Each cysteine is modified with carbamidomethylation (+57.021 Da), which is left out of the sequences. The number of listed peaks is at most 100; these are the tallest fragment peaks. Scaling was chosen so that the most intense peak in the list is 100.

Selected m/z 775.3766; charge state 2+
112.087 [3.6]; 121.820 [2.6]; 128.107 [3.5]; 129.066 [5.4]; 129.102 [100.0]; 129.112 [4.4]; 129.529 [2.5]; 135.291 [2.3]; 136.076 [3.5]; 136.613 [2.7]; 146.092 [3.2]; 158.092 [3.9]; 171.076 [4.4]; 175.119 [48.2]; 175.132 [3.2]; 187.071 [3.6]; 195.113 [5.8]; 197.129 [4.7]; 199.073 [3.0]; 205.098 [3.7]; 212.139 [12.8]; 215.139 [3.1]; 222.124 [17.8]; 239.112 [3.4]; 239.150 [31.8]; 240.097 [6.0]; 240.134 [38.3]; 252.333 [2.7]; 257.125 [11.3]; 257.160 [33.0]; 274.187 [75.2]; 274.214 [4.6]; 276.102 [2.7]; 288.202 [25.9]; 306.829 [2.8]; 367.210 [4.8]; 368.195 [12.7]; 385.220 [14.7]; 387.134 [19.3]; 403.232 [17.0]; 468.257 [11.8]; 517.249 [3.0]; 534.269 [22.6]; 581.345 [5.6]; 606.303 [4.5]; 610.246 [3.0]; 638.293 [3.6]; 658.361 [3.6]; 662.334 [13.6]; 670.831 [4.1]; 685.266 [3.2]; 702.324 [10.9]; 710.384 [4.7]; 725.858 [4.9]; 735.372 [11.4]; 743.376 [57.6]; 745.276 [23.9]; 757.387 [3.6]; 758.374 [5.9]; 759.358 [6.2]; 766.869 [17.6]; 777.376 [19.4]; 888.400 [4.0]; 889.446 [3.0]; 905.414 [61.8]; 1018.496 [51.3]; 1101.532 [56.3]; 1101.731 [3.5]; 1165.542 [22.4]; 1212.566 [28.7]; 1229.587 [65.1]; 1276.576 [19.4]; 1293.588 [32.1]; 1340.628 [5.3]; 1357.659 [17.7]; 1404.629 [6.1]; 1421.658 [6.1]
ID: KQQM[Oxidation]LENQMEVR (confidence 99%)
Chemical formula: C62H108N20O22S2 | Mass error: -0.1 ppm | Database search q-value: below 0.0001 | Source protein: Spectrin beta chain, non-erythrocytic 1 (Sptbn1, Q62261) | Position in protein: 1421-1432 | Measured neutral mass: 1548.739 Da | Residues the ladder does not order: E6-N7
Fragment annotation: 274.187 -> y2 | 1229.587 -> y10-CH4SO | 905.414 -> y7 | 743.376 -> prec-CH4SO 2+ | 1101.532 -> y9-CH4SO | 1018.496 -> y8 | 175.119 -> y1 | 240.134 -> b2-NH3 | 257.160 -> b2 | 1293.588 -> y10 | 239.150 -> b2-H2O | 1212.566 -> b10-CH4SO | 534.269 -> y4 | 1165.542 -> y9 | 1276.576 -> b10 | 1357.659 -> y11-CH4SO | 766.869 -> prec-NH3 2+ | 403.232 -> y3 | 385.220 -> b3 | 662.334 -> y5 | 368.195 -> b3-NH3 | 468.257 -> b4-CH4SO | 257.125 -> int QQ | 702.324 -> y11-H2O 2+ | 1421.658 -> y11 | 1404.629 -> y11-NH3 | 367.210 -> b3-H2O | 710.384 -> b6-CH4SO | 129.112 -> imm. R | 158.092 -> y1-NH3 | 638.293 -> y10-H2O 2+ | 112.087 -> imm. R-NH3 | 517.249 -> y4-NH3 | 276.102 -> int QM[Oxidation]

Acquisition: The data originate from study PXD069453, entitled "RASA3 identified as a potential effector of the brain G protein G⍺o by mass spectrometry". Sampled organism(s): Mus musculus. The proteins were cleaved with trypsin. The fragmentation method was HCD, and the measurements were made on Q Exactive Plus.